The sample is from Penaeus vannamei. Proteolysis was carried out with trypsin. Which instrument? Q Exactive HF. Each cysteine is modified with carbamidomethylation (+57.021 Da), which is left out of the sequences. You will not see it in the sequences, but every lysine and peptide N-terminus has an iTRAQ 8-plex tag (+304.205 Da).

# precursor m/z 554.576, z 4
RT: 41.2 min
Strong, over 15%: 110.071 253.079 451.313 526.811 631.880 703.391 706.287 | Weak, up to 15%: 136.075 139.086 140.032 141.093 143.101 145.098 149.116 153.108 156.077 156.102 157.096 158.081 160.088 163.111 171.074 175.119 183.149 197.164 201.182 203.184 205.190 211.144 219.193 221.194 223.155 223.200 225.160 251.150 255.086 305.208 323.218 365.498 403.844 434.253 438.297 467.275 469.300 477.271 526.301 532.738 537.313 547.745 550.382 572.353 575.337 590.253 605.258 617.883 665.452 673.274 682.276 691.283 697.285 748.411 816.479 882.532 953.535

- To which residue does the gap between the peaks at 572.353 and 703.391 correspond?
  Gap of 131.038 observed, consistent with residue mass 131.040 for methionine (M).

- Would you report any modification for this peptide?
  None to report.

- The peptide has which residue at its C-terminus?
  Arginine, written R.

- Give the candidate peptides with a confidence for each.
  EAKDPIHIMNIGIR
ID confidence: 99%

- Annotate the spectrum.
  y1 +R 175.119 | y5 572.353 | y6 +M 703.391 | y7 +I 816.479 | y8 +H 953.535 | y8 2+ 477.271 | b1 +E 434.253 | b3 2+ +AK 469.300 | b4 2+ +D 526.811 | b5 2+ +P 575.337 | b6 2+ +I 631.880 | b7 3+ +H 467.275 | immonium H 110.071

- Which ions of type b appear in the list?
  b1, b3, b4, b5, b6 and b7.

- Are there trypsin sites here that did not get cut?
  The chain stayed uncut after K3, which makes 1.